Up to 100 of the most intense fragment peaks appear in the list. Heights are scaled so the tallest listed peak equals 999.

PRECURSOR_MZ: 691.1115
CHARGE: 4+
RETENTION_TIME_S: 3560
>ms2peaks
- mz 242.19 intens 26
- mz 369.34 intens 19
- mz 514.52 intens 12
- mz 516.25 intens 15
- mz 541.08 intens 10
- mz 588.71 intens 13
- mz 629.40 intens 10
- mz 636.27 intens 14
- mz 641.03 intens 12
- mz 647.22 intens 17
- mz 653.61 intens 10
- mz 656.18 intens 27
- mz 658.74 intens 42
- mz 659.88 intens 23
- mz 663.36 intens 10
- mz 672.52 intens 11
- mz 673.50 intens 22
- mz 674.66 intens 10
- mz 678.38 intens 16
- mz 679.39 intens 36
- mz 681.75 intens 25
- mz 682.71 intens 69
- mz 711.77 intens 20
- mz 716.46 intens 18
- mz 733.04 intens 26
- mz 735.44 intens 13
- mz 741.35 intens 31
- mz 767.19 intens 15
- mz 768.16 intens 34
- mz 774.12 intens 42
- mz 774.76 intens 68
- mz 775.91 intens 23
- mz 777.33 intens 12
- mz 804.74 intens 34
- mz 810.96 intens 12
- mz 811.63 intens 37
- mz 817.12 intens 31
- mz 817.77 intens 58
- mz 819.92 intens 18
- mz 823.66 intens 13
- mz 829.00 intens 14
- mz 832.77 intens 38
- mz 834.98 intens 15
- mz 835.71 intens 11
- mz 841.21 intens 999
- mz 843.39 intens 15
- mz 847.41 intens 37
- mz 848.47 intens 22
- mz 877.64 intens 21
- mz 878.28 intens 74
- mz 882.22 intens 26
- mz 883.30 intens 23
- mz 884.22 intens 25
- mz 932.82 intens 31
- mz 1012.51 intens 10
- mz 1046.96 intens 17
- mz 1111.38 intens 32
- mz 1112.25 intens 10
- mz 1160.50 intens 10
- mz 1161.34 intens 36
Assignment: LQAEVEDLTVELETQKSAVSNSDKK 0.99
Mods: none | Molecular formula: C116H197N31O46 | Monoisotopic mass: 2760.4029 Da | Bond coverage: 5 of 24 | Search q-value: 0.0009 | Source protein: Myosin heavy chain, non-muscle (CGI_10008717, K1QXX7) | Precursor neutral mass: 2760.417 Da | Order taken from the database: L1-Q2, A3-V5, E6-L8, E11-K25
Peaks accounted for: 841.21: b15-H2O++ or y23+++, 832.77: y15++, 1111.38: y20++, 932.82: y17++, 242.19: b2, 882.22: y16++

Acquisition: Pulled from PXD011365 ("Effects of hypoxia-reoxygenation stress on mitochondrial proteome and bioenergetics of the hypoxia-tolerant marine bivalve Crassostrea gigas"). Source species: Magallana gigas. Experimental condition: material: gill mitochondria. Peptides were generated by digestion with trypsin. Peptides were fragmented with CID. Fragment m/z values are accurate only to about 0.5.